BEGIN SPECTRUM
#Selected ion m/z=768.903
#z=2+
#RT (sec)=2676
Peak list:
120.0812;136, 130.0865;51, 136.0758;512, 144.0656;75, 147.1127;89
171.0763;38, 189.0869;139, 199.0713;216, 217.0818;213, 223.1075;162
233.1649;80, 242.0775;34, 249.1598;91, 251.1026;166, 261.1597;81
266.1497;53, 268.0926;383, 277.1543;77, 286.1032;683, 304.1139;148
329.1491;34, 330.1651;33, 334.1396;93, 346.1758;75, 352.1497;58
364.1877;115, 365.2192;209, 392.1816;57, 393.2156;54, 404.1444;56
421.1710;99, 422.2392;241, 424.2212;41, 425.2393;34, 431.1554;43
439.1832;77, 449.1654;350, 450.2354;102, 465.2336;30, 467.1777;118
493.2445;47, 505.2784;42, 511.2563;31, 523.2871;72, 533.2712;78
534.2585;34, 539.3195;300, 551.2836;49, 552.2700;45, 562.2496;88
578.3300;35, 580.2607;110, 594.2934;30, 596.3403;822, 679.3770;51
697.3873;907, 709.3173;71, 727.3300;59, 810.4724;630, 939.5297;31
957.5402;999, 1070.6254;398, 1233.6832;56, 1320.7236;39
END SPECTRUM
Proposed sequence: DTSYLFITGPD(-18.01)VVK 0.85 or other 0.15
Modified residues: dehydration on D11 | Chemical formula: C72H109N15O22 | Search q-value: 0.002 | Organism: Homo sapiens | Observed mass: 1535.791 Da | Residues whose order the peaks leave open: D1-T2, P10-V13
Annotation: 957.5402 y(9)+ | 697.3873 y(7)+ | 596.3403 y(6)+ | 286.1032 b(3)-H2O+ | 810.4724 y(8)+ | 136.0758 imm Y | 1070.6254 y(10)+ | 449.1654 b(4)-H2O+ | 539.3195 y(5)+ | 199.0713 b(2)-H2O+ | 217.0818 b(2)+ | 251.1026 internal SY | 223.1075 internal SY-CO | 304.1139 b(3)+ | 189.0869 a(2)+ | 120.0812 imm F | 467.1777 b(4)+ | 364.1877 internal SYL | 580.2607 b(5)+ | 334.1396 internal TSY-H2O | 249.1598 internal YL-CO | 147.1127 y(1)+ | 562.2496 b(5)-H2O+ | 261.1597 internal LF | 233.1649 internal LF-CO | 439.1832 a(4)+ | 277.1543 internal YL | 346.1758 internal SYL-H2O | 709.3173 b(6)-H2O+ | 727.3300 b(6)+ | 352.1497 internal TSY | 1233.6832 y(11)+ | 393.2156 internal PD(-18.01)VV | 130.0865 y(1)-NH3+ | 679.3770 y(7)-H2O+ | 552.2700 a(5)+ | 424.2212 internal YLF | 1320.7236 y(12)+ | 578.3300 y(6)-H2O+ | 425.2393 y(4)-NH3+ | 511.2563 internal SYLF | 939.5297 y(9)-H2O+ | 465.2336 internal TSYL

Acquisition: The sample originates from Homo sapiens. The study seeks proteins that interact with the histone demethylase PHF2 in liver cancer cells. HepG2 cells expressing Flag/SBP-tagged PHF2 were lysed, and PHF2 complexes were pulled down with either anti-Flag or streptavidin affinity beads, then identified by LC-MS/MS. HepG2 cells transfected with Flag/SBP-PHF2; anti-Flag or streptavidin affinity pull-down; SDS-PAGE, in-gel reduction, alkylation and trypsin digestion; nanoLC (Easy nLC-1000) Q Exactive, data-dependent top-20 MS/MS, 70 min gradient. Digestion was done with trypsin. MS2 spectra: HCD, acquired on Q Exactive.